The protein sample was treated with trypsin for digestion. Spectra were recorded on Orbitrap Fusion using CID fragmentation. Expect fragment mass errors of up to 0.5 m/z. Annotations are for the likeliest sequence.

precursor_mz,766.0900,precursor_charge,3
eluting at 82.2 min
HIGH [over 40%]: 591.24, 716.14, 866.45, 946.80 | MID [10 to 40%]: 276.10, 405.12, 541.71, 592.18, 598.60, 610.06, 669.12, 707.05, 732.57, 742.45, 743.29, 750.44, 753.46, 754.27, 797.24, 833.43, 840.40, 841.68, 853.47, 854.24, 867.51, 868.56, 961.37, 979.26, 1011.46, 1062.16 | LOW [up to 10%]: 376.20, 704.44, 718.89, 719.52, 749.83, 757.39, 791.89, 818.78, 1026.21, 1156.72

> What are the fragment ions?
276.10,y2
405.12,y3
591.24,y4
592.18,y4 M+1
704.44,y5
716.14,y11++
732.57,b11++
753.46,b5
797.24,b12++
833.43,y6
853.47,b13++
866.45,b6
867.51,b6 M+1
946.80,b14++
961.37,y7
1011.46,b15++

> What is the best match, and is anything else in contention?
[+229.1629]-EAPLLLPSWVQELWETR
Confidence in the match: confident, 99%
Could also be: -

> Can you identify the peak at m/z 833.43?
m/z 833.43 is identified as y6, representing the last 6 residues (ELWETR), charge 1+.

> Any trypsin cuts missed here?
There are none.